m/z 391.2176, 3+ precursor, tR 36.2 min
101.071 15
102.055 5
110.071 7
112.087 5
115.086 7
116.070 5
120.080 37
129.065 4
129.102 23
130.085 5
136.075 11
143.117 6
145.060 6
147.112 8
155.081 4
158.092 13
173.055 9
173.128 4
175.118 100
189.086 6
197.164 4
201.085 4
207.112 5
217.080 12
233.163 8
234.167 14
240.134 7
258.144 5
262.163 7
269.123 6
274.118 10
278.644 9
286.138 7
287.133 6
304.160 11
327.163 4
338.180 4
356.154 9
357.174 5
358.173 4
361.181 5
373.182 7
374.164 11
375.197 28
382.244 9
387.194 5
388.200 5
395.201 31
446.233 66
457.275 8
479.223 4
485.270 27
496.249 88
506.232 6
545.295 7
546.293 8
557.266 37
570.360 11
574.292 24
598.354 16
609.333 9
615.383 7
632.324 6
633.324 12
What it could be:
1. KIADGLQAAER (very high)
Molecular formula: C49H86N16O17; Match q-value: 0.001; Species: Vibrio cholerae; Measured neutral mass: 1170.631 Da; Stretches of unproven order: K1-G5
Identified fragments: 101.071 (imm Q), 102.055 (imm E), 112.087 (imm R-NH3), 158.092 (y1-NH3), 175.118 (y1), 278.644 (y5-H2O++), 286.138 (int DGL), 287.133 (y2-NH3), 304.160 (y2), 357.174 (int IADG), 358.173 (y3-NH3), 375.197 (y3), 446.233 (y4), 457.275 (a5), 485.270 (b5), 557.266 (y5-NH3), 570.360 (a6), 574.292 (y5), 598.354 (b6)

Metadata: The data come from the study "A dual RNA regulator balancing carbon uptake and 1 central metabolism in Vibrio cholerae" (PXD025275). Sample organism: Vibrio cholerae O1 biovar El Tor str. N16961. The protein sample was treated with trypsin for digestion. Mass spectrometer: Q Exactive Plus. Fragmentation method: HCD.